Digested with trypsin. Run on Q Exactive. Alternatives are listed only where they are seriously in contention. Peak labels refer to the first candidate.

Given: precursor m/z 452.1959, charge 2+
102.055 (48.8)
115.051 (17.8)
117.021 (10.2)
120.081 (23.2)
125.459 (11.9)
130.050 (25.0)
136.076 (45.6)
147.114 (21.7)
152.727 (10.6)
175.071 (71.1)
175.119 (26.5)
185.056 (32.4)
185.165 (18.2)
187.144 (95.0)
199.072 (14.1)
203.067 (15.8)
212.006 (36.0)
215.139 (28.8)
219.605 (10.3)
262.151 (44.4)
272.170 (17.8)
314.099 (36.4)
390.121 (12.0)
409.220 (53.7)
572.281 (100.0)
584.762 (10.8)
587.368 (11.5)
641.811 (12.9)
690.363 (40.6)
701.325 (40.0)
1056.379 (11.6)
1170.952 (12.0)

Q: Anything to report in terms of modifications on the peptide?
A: Modifications to report: none.

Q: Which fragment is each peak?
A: y4+ (572.281); a2+ (175.071); y3+ (409.220); Imm-E (102.055); Imm-Y (136.076); y2+ (262.151); y5+ (701.325); b3-H2O+ (314.099); b2-H2O+ (185.056); y1+ (175.119); Imm-F (120.081); b2+ (203.067)

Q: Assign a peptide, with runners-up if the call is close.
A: DSEYFSR 99%

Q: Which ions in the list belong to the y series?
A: y1, y2, y3, y4 and y5.

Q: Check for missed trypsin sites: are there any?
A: It has none.

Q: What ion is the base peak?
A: The ion y4+ gives the peak at m/z 572.281; it corresponds to the last 4 residues (YFSR), charge 1+.

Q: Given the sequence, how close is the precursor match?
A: The mass error is +0.3 ppm, as the calculated m/z is 452.1958.